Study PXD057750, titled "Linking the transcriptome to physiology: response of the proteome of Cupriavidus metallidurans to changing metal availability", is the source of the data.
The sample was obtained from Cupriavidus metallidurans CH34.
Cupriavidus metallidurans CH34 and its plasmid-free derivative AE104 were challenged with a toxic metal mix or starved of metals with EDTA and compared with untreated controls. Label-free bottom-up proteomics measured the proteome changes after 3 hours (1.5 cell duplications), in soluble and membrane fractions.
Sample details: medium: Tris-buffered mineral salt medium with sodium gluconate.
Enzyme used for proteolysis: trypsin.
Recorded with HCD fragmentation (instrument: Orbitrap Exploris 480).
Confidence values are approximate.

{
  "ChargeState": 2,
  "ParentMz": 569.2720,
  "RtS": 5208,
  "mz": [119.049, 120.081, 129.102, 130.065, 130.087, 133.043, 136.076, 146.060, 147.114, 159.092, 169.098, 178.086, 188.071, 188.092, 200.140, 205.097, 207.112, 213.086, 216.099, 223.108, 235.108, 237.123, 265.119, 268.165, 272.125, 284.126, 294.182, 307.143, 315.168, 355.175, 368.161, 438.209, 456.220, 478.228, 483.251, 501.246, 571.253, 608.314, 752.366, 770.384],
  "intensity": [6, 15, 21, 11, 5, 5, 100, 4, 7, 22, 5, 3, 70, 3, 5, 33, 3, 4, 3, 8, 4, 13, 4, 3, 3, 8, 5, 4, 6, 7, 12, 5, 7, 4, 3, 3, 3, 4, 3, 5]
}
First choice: AKDPAWTYW
Probability: 99%
Modifications: none; Elemental formula: C56H72N12O14; Precursor error: +0.3 ppm; Cleavages seen: 5 of 8; Organism: Cupriavidus metallidurans; Cleavage: one end was not made by the enzyme
Annotated peaks:
* 205.097 = y1
* 368.161 = y2
* 200.140 = b2
* 315.168 = b3
* 483.251 = b5
* 770.384 = b7
* 752.366 = b7-H2O
* 169.098 = internal-PA
* 213.086 = internal-DP
* 237.123 = internal-TY-CO
* 265.119 = internal-TY
* 284.126 = internal-DPA
* 355.175 = internal-PAW
* 136.076 = immonium Y
* 159.092 = immonium W